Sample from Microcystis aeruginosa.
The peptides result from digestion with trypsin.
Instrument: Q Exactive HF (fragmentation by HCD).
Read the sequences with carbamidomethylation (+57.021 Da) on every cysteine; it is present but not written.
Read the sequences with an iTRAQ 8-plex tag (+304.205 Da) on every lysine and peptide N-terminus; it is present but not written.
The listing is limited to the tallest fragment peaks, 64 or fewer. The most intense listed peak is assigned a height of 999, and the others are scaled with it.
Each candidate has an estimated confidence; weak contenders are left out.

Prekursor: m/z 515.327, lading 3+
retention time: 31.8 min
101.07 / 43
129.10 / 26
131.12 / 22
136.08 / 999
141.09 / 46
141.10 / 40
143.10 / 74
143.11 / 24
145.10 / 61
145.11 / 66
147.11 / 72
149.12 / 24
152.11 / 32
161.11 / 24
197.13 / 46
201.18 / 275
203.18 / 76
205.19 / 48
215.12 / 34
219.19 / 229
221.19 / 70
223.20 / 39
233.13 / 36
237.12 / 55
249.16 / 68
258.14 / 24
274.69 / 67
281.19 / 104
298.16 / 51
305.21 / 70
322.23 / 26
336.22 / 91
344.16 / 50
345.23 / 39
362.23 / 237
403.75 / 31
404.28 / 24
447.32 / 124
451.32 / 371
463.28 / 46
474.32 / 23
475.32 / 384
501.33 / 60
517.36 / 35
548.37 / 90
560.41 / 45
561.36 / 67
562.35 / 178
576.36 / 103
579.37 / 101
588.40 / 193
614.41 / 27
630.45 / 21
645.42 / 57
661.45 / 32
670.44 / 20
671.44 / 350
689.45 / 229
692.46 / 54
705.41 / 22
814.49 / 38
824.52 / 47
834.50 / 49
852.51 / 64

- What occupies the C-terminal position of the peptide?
  Lysine (K).

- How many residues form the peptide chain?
  Length: 8 residues.

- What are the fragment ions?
  y1 +K 451.32, y2 +Q 579.37, y3 +I 692.46, b1 +G 362.23, b2 +L 475.32, b3 +L 588.40, b4 +T 689.45, b5 +Y 852.51, y2-17 562.35, b4-18 671.44, b5-18 834.50, a2 447.32, a3 560.41, a4 661.45, a5 824.52, imm. Q 101.07, imm. Y 136.08, cleaved tag 305.21

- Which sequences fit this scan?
  GLLTYIQK
P(correct): 99%

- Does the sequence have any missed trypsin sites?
  No, none.

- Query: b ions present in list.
  b1, b2, b3, b4 and b5.

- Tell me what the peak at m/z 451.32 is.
  m/z 451.32 = y1; the last residue (K), charge 1+.

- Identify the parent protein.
  Small ribosomal subunit protein uS15 (rpsO, B0JPD9), residues 65 to 72.